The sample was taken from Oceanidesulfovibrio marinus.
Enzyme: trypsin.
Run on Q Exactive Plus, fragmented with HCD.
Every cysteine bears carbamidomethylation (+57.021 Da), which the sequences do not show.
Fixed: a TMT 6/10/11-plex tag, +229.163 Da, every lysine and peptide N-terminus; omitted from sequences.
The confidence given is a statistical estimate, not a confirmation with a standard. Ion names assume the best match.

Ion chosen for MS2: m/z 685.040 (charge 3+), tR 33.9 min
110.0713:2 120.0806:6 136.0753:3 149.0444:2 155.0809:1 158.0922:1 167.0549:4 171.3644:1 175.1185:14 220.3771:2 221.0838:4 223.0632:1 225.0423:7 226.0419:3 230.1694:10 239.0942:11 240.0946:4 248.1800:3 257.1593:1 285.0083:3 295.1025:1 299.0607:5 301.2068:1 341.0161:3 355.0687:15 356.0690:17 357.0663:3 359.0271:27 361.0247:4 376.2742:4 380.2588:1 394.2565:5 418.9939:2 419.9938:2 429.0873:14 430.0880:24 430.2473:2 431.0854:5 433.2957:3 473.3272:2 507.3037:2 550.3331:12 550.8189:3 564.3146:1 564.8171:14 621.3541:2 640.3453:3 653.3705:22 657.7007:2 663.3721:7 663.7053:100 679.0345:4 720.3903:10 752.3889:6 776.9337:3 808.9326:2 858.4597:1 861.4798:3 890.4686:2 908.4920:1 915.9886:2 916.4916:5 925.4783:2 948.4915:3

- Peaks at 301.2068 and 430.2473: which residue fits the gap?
  The spacing of 129.0405 matches glutamate (E), whose residue mass is 129.0426.

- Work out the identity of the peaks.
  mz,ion
175.1185,y1
550.3331,y4
925.4783,y7
301.2068,b1
430.2473,b2
394.2565,b3 2+
507.3037,b5 2+
564.8171,b6 2+
621.3541,b7 2+
752.3889,b9 2+
808.9326,b10 2+
890.4686,b11 2+
158.0922,y1-NH3
257.1593,y2-NH3
861.4798,y7-CH4SO
663.7053,precursor-CH4SO 3+
679.0345,precursor-H2O 3+
136.0753,Imm-Y
230.1694,whole tag

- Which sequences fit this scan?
  AEKPEDLM[Oxidation]DLYVR
Conf.: 0.99

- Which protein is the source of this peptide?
  Glutamyl-tRNA(Gln) amidotransferase subunit A (gatA, A0ABX6NMF5), residues 334 to 346.